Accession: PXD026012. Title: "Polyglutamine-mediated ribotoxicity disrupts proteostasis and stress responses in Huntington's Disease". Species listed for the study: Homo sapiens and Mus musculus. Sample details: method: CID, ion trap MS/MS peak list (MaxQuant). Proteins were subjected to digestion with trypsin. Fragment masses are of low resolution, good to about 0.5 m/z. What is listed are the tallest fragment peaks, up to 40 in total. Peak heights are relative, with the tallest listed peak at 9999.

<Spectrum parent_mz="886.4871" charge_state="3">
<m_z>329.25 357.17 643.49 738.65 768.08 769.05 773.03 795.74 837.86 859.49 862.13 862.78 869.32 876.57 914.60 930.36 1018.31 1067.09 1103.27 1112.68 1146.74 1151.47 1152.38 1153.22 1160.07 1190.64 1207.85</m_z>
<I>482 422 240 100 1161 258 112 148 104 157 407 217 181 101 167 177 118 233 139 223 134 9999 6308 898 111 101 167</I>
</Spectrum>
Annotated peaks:
357.17 b2+
643.49 y6+
768.08 y22+++ or b7+
1067.09 y20++
1151.47 y22++
Peptide call: (cam)-WLPAGDALLQMITIHLPSPVTAQK (less likely, 35%)